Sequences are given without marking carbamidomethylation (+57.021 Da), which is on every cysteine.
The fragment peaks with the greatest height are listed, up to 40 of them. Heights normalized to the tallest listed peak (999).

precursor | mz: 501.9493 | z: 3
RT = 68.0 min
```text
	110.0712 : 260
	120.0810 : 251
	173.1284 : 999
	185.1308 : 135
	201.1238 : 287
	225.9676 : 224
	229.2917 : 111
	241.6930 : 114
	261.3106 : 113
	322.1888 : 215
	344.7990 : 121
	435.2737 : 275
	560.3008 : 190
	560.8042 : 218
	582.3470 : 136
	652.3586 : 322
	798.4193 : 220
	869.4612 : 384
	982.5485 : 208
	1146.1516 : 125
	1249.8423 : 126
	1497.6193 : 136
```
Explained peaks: 435.2737 -> y(3) +FLR; 582.3470 -> y(4) +F; 798.4193 -> y(6) +SE; 869.4612 -> y(7) +A; 982.5485 -> y(8) +L; 560.3008 -> y(9)^2 +H; 652.3586 -> y(11)^2 +AL; 201.1238 -> b(2) +SL; 173.1284 -> a(2); 185.1308 -> int(LA); 322.1888 -> int(ALH); 110.0712 -> H immonium; 120.0810 -> F immonium; 560.8042 -> y(9)^2 iso1
Best match: SLALHLASEFFLR [firm, 99%]
PTMs: none; Theoretical neutral mass: 1502.8245 Da; Precursor error: +1.0 ppm; Backbone bonds with an ion: 7 of 12; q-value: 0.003; Specificity: one end was not made by the enzyme

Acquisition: The sample material stems from Scophthalmus maximus. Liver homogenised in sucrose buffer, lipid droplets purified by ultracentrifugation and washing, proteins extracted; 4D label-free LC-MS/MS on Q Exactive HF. Conditions of this sample: material: liver lipid droplets; time: 48 hours post-injection; treatment: PBS injection (control). Digestion protease: trypsin. Fragmentation was carried out by HCD, with Q Exactive HF as the instrument.